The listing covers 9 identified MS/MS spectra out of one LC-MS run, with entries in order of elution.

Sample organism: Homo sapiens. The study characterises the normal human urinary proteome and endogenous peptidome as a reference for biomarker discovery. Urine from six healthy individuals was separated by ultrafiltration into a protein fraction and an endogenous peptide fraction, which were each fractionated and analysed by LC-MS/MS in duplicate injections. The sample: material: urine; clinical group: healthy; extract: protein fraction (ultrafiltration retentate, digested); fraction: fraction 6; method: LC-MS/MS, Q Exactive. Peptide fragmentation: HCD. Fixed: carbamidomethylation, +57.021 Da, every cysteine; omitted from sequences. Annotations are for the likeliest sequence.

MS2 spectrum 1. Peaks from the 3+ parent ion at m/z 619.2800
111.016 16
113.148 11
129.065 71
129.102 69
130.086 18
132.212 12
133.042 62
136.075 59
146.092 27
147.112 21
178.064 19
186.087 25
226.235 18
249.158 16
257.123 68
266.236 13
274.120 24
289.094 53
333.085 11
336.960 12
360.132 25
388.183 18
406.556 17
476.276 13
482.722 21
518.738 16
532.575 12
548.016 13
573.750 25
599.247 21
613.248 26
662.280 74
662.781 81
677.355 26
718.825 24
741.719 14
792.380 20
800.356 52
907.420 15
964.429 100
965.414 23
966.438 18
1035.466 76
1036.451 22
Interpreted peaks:
147.112 → y1
476.276 → y4
677.355 → y6
792.380 → y7
964.429 → y9
482.722 → y9²⁺
1035.466 → y10
662.280 → y12²⁺
718.825 → y13²⁺
800.356 → y14²⁺
129.065 → b2
257.123 → b3
129.102 → y1-H2O
130.086 → y1-NH3
388.183 → y7-NH3²⁺
573.750 → y11-NH3²⁺
186.087 → GQ internal
274.120 → LC internal
289.094 → CQ internal
360.132 → CQA internal
133.042 → immonium C(cam)
136.075 → immonium Y
662.781 → y12²⁺ isotope
Putative peptide: AGQYLCQAGDDSNSNKK
Reliability: 0.99

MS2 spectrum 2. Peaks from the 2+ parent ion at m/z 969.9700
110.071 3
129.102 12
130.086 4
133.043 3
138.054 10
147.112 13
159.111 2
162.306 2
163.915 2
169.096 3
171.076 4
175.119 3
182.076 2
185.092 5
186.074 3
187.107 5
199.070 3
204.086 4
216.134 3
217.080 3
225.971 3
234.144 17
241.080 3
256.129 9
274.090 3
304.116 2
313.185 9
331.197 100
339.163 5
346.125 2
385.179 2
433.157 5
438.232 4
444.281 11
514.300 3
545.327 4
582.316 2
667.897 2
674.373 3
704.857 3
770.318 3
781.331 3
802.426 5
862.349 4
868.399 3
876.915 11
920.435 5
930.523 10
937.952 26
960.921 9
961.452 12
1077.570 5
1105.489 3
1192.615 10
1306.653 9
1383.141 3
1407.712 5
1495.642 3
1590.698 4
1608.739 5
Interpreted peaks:
147.112 → y1
234.144 → y2
331.197 → y3
444.281 → y4
545.327 → y5
674.373 → y6
802.426 → y7
930.523 → y8
1192.615 → y10
1306.653 → y11
1407.712 → y12
876.915 → y15²⁺
920.435 → y16²⁺
187.107 → b2
862.349 → b8
1495.642 → b13
1608.739 → b14
129.102 → y1-H2O
130.086 → y1-NH3
216.134 → y2-H2O
313.185 → y3-H2O
868.399 → y15-NH3²⁺
169.096 → b2-H2O
256.129 → b3-H2O
159.111 → a2
961.452 → p-NH3²⁺
185.092 → PS internal
199.070 → SE-H2O internal
217.080 → SE internal
346.125 → SEE internal
433.157 → SSEE internal
Putative peptide: VSSEETNDFKQETLPSK
Reliability: 0.99

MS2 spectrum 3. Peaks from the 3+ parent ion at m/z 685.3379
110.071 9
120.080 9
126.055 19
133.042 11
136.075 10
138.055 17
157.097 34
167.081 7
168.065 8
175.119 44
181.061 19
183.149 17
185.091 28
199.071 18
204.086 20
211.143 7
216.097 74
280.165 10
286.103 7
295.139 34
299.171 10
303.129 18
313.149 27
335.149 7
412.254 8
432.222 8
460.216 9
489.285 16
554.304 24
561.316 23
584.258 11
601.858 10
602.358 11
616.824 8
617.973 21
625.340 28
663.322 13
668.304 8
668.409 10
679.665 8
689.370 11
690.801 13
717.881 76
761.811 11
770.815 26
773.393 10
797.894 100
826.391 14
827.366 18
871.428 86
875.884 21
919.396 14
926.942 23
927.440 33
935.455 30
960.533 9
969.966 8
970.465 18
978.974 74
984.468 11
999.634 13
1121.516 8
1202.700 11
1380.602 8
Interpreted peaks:
175.119 → y1
554.304 → y5
489.285 → y9²⁺
561.316 → y11²⁺
625.340 → y12²⁺
689.370 → y13²⁺
717.881 → y14²⁺
797.894 → y15²⁺
871.428 → y16²⁺
935.455 → y17²⁺
978.974 → y18²⁺
185.091 → b2
313.149 → b3
460.216 → b4
960.533 → y9-NH3
616.824 → y12-NH3²⁺
926.942 → y17-NH3²⁺
969.966 → y18-H2O²⁺
970.465 → y18-NH3²⁺
167.081 → b2-H2O
295.139 → b3-H2O
157.097 → a2
432.222 → a4
679.665 → p-NH3³⁺
183.149 → PL-CO internal
211.143 → PL internal
216.097 → SQ internal
120.080 → immonium F
133.042 → immonium C(cam)
927.440 → y17-NH3²⁺ isotope
Putative peptide: PSQFCGQQGSPLGRPPGQR
Reliability: 0.99

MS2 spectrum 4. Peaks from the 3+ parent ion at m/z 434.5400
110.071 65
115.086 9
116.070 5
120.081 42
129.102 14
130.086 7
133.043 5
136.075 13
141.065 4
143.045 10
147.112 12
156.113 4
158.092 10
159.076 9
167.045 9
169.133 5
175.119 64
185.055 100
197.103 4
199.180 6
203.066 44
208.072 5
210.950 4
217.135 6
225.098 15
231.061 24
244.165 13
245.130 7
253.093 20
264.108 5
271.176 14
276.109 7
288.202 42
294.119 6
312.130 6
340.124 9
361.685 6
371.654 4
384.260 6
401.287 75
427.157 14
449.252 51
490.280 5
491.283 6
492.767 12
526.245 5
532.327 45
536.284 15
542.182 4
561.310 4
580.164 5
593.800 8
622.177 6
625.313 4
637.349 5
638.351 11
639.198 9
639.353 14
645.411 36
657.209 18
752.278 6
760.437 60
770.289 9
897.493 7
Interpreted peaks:
175.119 → y1
288.202 → y2
401.287 → y3
532.327 → y4
645.411 → y5
760.437 → y6
897.493 → y7
449.252 → y7²⁺
492.767 → y8²⁺
536.284 → y9²⁺
593.800 → y10²⁺
231.061 → b2
542.182 → b5
657.209 → b6
770.289 → b7
158.092 → y1-NH3
271.176 → y2-NH3
384.260 → y3-NH3
639.198 → b6-H2O
752.278 → b7-H2O
203.066 → a2
197.103 → SH-CO internal
217.135 → LM-CO internal
225.098 → SH internal
245.130 → LM internal
253.093 → HD internal
294.119 → SSH-H2O internal
312.130 → SSH internal
340.124 → SHD internal
427.157 → DSSH internal
110.071 → immonium H
Putative peptide: DDSSHDLMLLR
Reliability: 0.90

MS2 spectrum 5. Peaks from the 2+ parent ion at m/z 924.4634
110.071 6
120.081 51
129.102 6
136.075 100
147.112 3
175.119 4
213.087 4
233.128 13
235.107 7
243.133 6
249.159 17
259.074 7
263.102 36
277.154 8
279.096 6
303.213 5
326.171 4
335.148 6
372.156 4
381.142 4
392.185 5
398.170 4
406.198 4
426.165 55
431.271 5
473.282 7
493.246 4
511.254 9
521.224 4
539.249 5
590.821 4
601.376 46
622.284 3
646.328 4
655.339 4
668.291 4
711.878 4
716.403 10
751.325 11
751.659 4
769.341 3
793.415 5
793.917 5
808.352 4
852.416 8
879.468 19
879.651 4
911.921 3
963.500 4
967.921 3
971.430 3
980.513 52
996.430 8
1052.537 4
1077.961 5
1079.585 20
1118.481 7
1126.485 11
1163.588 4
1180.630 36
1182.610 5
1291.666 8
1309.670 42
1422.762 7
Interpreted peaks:
147.112 → y1
303.213 → y2
431.271 → y3
601.376 → y5
716.403 → y6
879.468 → y7
980.513 → y8
1079.585 → y9
1180.630 → y10
590.821 → y10²⁺
1309.670 → y11
655.339 → y11²⁺
1422.762 → y12
711.878 → y12²⁺
793.415 → y13²⁺
263.102 → b2
426.165 → b3
539.249 → b4
668.291 → b5
769.341 → b6
129.102 → y1-H2O
1291.666 → y11-H2O
646.328 → y11-H2O²⁺
751.325 → b6-H2O
235.107 → a2
398.170 → a3
511.254 → a4
243.133 → IE internal
249.159 → YI-CO internal
277.154 → YI internal
279.096 → DY internal
406.198 → YIE internal
521.224 → DYIE internal
120.081 → immonium F
136.075 → immonium Y
793.917 → y13²⁺ isotope
Putative peptide: FDYIETVTYDGIQRK
Reliability: 0.99

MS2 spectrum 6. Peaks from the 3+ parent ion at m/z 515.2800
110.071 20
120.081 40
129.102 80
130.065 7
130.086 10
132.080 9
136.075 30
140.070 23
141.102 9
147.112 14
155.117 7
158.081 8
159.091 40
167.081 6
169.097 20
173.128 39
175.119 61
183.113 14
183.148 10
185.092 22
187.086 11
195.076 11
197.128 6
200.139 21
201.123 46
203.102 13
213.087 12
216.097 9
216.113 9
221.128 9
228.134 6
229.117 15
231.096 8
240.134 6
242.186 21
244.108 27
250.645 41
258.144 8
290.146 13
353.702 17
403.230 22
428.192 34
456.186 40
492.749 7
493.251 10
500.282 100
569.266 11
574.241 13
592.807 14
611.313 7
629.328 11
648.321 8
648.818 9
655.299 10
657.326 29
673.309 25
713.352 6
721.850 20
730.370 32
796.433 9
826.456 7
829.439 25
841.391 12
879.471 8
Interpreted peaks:
175.119 → y1
290.146 → y2
403.230 → y3
500.282 → y4
250.645 → y4²⁺
629.328 → y5
730.370 → y6
829.439 → y7
231.096 → b2
611.313 → y5-H2O
713.352 → y6-NH3
213.087 → b2-H2O
456.186 → b4-H2O
569.266 → b5-H2O
796.433 → b7-H2O
203.102 → a2
159.091 → immonium W
Putative peptide: ETGWLKVTEPLDR
Reliability: 0.90

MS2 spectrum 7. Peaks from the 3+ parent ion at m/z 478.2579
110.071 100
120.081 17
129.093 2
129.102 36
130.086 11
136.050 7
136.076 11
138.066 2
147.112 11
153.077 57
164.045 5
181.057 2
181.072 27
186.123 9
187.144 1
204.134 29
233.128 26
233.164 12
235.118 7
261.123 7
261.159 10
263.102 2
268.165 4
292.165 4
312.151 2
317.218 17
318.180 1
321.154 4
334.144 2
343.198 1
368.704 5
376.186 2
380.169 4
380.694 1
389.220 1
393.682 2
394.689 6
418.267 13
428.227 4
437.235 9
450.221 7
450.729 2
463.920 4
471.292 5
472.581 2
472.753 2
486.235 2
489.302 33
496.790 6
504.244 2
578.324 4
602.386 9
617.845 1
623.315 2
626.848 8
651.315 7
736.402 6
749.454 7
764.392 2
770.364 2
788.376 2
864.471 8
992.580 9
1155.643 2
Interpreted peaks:
147.112 → y1
204.134 → y2
317.218 → y3
418.267 → y4
489.302 → y5
602.386 → y6
749.454 → y7
864.471 → y8
992.580 → y9
496.790 → y9²⁺
1155.643 → y10
578.324 → y10²⁺
626.848 → y11²⁺
181.072 → b1
129.102 → y1-H2O
130.086 → y1-NH3
186.123 → y2-H2O
471.292 → y5-H2O
617.845 → y11-H2O²⁺
334.144 → b5-NH3²⁺
153.077 → a1
472.581 → p-NH3³⁺
233.128 → PY-CO internal
233.164 → FI-CO internal
261.123 → PY internal
261.159 → FI internal
263.102 → DF internal
292.165 → YK internal
343.198 → ATLG internal
376.186 → DFI internal
389.220 → PYK internal
504.244 → PYKD internal
651.315 → PYKDF internal
764.392 → PYKDFI internal
110.071 → immonium H
120.081 → immonium F
136.076 → immonium Y
Putative peptide: (carb)-HPYKDFIATLGK
Reliability: 0.99

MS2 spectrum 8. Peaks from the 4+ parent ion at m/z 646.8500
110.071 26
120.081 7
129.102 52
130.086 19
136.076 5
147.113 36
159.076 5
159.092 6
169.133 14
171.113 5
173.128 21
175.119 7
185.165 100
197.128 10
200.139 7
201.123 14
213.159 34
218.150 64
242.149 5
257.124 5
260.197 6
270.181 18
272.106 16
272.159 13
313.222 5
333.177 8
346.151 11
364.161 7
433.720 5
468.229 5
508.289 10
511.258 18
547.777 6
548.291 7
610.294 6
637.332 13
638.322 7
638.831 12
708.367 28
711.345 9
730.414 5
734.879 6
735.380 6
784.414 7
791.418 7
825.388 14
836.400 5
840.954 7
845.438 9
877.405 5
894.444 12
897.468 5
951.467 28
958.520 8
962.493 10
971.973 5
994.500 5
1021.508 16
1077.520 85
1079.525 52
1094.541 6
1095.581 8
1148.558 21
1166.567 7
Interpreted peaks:
147.113 → y1
260.197 → y2
730.414 → y7
845.438 → y8
958.520 → y9
1095.581 → y10
548.291 → y10²⁺
897.468 → y16²⁺
994.500 → y18²⁺
791.418 → y22³⁺
213.159 → b2
129.102 → y1-H2O
130.086 → y1-NH3
313.222 → y3-H2O
185.165 → a2
272.159 → LSA internal
110.071 → immonium H
Putative peptide: VLSALIGHTNCPLIHLDGENVAIK
Reliability: 0.90

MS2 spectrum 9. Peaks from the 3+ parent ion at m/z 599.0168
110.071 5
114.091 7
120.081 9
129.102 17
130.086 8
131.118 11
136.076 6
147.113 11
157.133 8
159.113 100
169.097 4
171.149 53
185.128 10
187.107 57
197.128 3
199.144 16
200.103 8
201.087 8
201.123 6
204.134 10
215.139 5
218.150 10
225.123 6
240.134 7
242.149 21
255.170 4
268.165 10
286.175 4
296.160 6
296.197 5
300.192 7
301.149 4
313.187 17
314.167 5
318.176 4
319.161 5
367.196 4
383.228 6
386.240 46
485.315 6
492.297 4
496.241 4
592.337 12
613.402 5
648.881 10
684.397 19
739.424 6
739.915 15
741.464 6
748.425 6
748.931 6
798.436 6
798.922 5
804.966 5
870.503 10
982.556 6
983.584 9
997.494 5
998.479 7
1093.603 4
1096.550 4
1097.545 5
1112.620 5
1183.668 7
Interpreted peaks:
147.113 → y1
218.150 → y2
386.240 → y4
613.402 → y6
741.464 → y7
870.503 → y8
983.584 → y9
492.297 → y9²⁺
1112.620 → y10
1183.668 → y11
592.337 → y11²⁺
648.881 → y12²⁺
684.397 → y13²⁺
748.425 → y14²⁺
804.966 → y15²⁺
187.107 → b2
300.192 → b3
129.102 → y1-H2O
130.086 → y1-NH3
201.123 → y2-NH3
739.424 → y14-H2O²⁺
739.915 → y14-NH3²⁺
169.097 → b2-H2O
159.113 → a2
157.133 → AL-CO internal
185.128 → AL internal
197.128 → VP internal
200.103 → QA internal
201.087 → AE internal
240.134 → PAA internal
242.149 → IQ internal
268.165 → VPA internal
313.187 → IQA internal
748.931 → y14²⁺ isotope
Putative peptide: SVIQALAELEQKVPAAK
Reliability: 0.99